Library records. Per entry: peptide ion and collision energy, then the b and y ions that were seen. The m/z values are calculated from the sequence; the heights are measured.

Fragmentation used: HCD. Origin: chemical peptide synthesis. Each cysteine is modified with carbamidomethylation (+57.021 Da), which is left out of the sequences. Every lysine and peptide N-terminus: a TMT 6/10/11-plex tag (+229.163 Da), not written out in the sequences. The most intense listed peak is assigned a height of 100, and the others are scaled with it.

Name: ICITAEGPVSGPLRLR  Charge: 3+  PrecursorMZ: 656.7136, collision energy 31
(175.119 : 17) "y1", (288.203 : 3) "y2",
(327.724 : 4) "y5^2", (343.254 : 12) "b1",
(356.235 : 4) "y6^2", (399.751 : 4) "y7^2",
(497.811 : 9) "y9^2", (503.285 : 6) "b2",
(526.322 : 100) "y10^2", (590.844 : 3) "y11^2",
(616.369 : 9) "b3", (626.362 : 6) "y12^2",
(654.441 : 3) "y5", (676.886 : 6) "y13^2",
(711.462 : 6) "y6", (717.417 : 11) "b4",
(733.428 : 5) "y14^2", (788.454 : 15) "b5",
(798.494 : 9) "y7", (813.443 : 29) "y15^2",
(840.969 : 10) "b14^2", (897.511 : 18) "b15^2",
(917.496 : 57) "b6", (974.518 : 34) "b7",
(994.616 : 2) "y9", (1051.637 : 3) "y10",
(1170.639 : 2) "b9", (1180.680 : 1) "y11",
(1257.671 : 2) "b10", (1314.693 : 2) "b11"

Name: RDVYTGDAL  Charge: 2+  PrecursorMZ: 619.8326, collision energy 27
(132.102 : 2) "y1", (203.139 : 4) "y2",
(382.219 : 2) "b4^2", (432.742 : 3) "b5^2",
(461.253 : 2) "b6^2", (476.235 : 2) "y5",
(501.298 : 6) "b2", (518.767 : 100) "b7^2",
(554.285 : 30) "b8^2", (600.367 : 2) "b3",
(639.298 : 1) "y6", (738.367 : 2) "y7",
(763.430 : 2) "b4", (1036.526 : 3) "b7",
(1107.563 : 1) "b8"

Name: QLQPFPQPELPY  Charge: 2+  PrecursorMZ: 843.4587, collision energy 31
(182.081 : 1) "y1", (279.134 : 62) "y2",
(358.229 : 5) "b1", (392.218 : 6) "y3",
(471.313 : 8) "b2", (599.371 : 51) "b3",
(618.313 : 6) "y5", (843.493 : 100) "b5",
(940.545 : 2) "b6", (1068.604 : 47) "b7",
(1294.699 : 18) "b9", (1407.783 : 20) "b10"